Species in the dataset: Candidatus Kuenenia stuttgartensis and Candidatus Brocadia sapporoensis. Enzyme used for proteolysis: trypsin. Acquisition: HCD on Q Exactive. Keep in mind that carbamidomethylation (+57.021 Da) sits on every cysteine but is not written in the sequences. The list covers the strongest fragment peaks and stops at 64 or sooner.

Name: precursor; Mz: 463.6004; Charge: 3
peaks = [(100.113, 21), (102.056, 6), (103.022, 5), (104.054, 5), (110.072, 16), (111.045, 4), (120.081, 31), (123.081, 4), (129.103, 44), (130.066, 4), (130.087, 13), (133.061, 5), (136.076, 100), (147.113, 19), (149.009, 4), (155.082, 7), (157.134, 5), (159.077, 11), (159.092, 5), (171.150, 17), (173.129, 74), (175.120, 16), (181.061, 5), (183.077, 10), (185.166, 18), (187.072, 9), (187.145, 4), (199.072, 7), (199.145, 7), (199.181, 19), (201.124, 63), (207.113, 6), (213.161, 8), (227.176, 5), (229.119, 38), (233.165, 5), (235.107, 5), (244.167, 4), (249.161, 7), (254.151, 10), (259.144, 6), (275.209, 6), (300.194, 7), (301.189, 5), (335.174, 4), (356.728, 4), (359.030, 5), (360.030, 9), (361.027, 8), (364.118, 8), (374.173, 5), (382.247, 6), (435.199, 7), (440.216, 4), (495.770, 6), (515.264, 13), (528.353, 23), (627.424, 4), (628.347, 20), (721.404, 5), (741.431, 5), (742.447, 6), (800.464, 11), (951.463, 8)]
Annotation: [(147.113, "y1+"), (275.209, "y2+"), (528.353, "y5+"), (627.424, "y6+"), (742.447, "y7+"), (495.770, "y9++"), (201.124, "b2+"), (300.194, "b3+"), (129.103, "y1-H2O+"), (130.087, "y1-NH3+"), (173.129, "a2+"), (254.151, "internal-VPG"), (364.118, "internal-TM[Oxidation]D"), (382.247, "internal-PGVK"), (104.054, "immonium M")]
Top hit: SLVVTM[Oxidation]DVPGVKK
Estimated confidence: high, 99%
Other candidates: none
PTMs: oxidation on M6; Formula: C61H109N15O19S; Explained intensity: 36%; Bond coverage: 8 of 12; Protein: SHSP domain-containing protein (KsCSTR_24870, Q1Q418); Location: 44-56; Taxon: Kuenenia stuttgartiensis; Precursor neutral mass: 1387.779 Da